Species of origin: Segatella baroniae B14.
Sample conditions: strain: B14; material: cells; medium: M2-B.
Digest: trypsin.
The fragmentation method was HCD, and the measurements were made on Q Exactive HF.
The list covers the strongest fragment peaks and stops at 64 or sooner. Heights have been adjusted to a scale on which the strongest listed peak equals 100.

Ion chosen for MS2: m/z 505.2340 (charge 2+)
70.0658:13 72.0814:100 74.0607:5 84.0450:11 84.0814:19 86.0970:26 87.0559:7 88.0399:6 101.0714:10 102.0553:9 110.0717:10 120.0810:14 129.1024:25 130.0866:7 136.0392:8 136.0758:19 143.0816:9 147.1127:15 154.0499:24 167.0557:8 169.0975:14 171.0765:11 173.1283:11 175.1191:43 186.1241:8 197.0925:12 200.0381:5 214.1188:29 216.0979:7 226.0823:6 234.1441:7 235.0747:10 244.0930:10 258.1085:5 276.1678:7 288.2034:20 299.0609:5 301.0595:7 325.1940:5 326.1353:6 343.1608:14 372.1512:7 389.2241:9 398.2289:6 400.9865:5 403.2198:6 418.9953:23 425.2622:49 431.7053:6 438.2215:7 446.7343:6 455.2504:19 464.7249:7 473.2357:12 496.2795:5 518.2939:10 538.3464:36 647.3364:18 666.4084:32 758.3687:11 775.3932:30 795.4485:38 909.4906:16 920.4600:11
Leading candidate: SM[Oxidation]QEELTR (0.99)
Elemental formula: C39H68N12O17S
Calculated monoisotopic mass: 1008.4546 Da
Precursor error: -1.2 ppm
Bonds covered: 5 of 7
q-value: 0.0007
Protein: Cationic outer membrane protein OmpH (ompH_1, D8DT44)
Protein positions: 57-64
Taxon: Segatella baroniae
Precursor neutral mass: 1008.453 Da
Residues the ladder does not order: S1-M2, E5-L6
Fragment annotation: {"74.0607": "imm. T", "84.0450": "imm. E-H2O", "86.0970": "imm. L/I", "101.0714": "imm. Q", "102.0553": "imm. E", "171.0765": "b2-CH4SO", "175.1191": "y1", "235.0747": "b2", "276.1678": "y2", "473.2357": "precursor-CH4SO(2+)", "518.2939": "y4", "647.3364": "y5", "758.3687": "y6-NH3", "775.3932": "y6"}
Probably mixed in: VNEQIHIR/2 at m/z 504.78, with b2 214.1188, y2 288.2034, b3 343.1608, y3 425.2622, y4 538.3464, y5 666.4084, y6 795.4485, y7 909.4906